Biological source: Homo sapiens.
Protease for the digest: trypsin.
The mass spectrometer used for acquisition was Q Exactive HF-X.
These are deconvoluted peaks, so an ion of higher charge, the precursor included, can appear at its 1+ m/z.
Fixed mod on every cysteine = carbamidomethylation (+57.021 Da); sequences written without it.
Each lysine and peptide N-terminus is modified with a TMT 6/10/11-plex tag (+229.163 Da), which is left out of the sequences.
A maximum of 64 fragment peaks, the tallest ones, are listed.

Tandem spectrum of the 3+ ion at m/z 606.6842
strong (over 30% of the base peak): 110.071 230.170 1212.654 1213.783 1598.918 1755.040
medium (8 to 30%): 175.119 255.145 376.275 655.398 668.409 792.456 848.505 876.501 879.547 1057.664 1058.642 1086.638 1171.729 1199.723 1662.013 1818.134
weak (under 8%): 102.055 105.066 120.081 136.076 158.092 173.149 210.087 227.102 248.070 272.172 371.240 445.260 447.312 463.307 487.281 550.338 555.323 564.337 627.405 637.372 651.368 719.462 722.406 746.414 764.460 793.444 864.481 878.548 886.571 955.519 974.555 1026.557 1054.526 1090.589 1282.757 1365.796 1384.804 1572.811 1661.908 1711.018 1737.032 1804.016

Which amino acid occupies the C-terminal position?
That is arginine (R).

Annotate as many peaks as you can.
230.170: whole tag, 876.501: b3, 1086.638: b5, 848.505: a3, 1058.642: a5, 1171.729: a6, 175.119: y1, 1199.723: b6, 255.145: y2-NH3, 668.409: y6-CH4SO, 555.323: y5-CH4SO, 1282.757: b7-CH4SO, 487.281: b4²⁺, 272.172: y2, 878.548: y8-CH4SO, 719.462: a2, 371.240: y3, 102.055: imm E, 158.092: y1-NH3

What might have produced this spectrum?
KCEPIIM(+15.99)TVPR - high, 99%

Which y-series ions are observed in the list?
y1, y2 and y3.

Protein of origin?
Coronin-1C (CORO1C, Q9ULV4), residues 342 to 352; it is shared, with other genes numbering 1.

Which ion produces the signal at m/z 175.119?
The signal at m/z 175.119 corresponds to y1, namely the last residue (R), charge 1+.

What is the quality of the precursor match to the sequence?
With a calculated m/z of 606.6842, the error comes to -0.1 ppm.